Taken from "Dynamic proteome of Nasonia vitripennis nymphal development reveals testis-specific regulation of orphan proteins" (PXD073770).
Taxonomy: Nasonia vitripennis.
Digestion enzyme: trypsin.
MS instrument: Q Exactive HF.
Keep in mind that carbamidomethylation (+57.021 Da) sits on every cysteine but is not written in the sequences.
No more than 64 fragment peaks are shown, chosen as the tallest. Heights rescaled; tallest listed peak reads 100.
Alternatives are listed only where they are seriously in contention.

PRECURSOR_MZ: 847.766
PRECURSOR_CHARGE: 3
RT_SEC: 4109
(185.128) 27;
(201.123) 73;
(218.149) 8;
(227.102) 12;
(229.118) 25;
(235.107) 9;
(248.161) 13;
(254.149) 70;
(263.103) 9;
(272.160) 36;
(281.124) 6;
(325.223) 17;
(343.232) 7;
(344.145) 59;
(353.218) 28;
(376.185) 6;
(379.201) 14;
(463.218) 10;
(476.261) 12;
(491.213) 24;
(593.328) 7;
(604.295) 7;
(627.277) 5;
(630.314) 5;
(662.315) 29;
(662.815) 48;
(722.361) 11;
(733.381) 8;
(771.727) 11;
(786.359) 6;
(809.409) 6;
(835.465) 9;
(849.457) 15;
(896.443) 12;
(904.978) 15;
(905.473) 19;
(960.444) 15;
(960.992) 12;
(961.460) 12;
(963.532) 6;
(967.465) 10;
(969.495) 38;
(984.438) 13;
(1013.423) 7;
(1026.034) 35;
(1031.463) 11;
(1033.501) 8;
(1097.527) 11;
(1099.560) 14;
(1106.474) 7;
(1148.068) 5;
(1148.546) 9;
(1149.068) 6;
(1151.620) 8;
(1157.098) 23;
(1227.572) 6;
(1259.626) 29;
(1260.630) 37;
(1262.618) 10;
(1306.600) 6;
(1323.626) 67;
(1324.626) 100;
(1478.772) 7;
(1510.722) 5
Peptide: DIDFLEDSKAQQSTKLETIMTK (99%)
Mods: none; Formula: C109H181N27O40S; Share of listed intensity explained: 40%; Backbone bonds with an ion: 12 of 21; Protein: Inosine-5'-monophosphate dehydrogenase (A0A7M7T9R4); Location: 166-187; Species: Nasonia vitripennis; Neutral mass: 2540.276 Da
Ions assigned:
- 201.123: a2
- 229.118: b2
- 248.161: y2
- 325.223: int(TKL-H2O)
- 343.232: int(TKL)
- 344.145: b3
- 376.185: int(IDF)
- 379.201: y3
- 463.218: a4
- 491.213: b4
- 593.328: y5
- 604.295: b5
- 722.361: y6
- 733.381: y19 3+
- 771.727: y20 3+
- 835.465: y7
- 904.978: y16 2+
- 905.473: y16 2+ M+1
- 960.992: y17-NH3 2+
- 969.495: y17 2+
- 1026.034: y18 2+
- 1099.560: y19 2+
- 1148.068: y20-H2O 2+
- 1151.620: y10
- 1157.098: y20 2+
- 1478.772: y13